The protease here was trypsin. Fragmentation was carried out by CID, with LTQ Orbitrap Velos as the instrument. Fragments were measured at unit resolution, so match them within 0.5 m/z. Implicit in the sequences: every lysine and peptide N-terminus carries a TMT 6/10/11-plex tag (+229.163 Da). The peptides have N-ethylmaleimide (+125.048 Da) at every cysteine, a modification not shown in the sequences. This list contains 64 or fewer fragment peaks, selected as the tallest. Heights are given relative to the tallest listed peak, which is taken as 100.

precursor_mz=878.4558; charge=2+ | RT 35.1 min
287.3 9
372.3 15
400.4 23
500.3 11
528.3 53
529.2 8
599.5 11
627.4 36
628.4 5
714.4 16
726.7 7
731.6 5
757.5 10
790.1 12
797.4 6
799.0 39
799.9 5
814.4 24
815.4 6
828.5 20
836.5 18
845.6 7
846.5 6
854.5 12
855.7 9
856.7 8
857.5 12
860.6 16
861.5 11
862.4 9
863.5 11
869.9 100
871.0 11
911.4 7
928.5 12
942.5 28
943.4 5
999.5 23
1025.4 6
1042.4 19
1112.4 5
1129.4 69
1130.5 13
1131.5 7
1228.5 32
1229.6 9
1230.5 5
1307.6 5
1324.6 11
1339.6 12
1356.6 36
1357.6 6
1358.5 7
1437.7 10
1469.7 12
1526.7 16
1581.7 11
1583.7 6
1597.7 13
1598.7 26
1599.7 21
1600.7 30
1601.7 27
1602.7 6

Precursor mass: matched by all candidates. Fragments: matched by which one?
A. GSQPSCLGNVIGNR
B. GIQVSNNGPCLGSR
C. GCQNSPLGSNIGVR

Selected: B, GIQVSNNGPCLGSR.

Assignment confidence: 0.99
Identified fragments:
| m/z | ion |
|---|---|
| 287.3 | b1 |
| 372.3 | a2 |
| 400.4 | b2 |
| 500.3 | a3 |
| 528.3 | b3 |
| 529.2 | b3 iso1 |
| 599.5 | a4 |
| 627.4 | b4 |
| 628.4 | b4 iso1 |
| 714.4 | b5 |
| 757.5 | y6 |
| 797.4 | y7-NH3 |
| 814.4 | y7 |
| 815.4 | y7 iso1 |
| 828.5 | b6 |
| 869.9 | precursor-H2O++ |
| 911.4 | y8-NH3 |
| 928.5 | y8 |
| 942.5 | b7 |
| 943.4 | b7 iso1 |
| 999.5 | b8 |
| 1025.4 | y9-NH3 |
| 1042.4 | y9 |
| 1112.4 | y10-NH3 |
| 1129.4 | y10 |
| 1130.5 | y10 iso1 |
| 1228.5 | y11 |
| 1229.6 | y11 iso1 |
| 1307.6 | b10-NH3 |
| 1324.6 | b10 |
| 1339.6 | y12-NH3 |
| 1356.6 | y12 |
| 1357.6 | y12 iso1 |
| 1437.7 | b11 |
| 1469.7 | y13 |
| 1581.7 | b13 |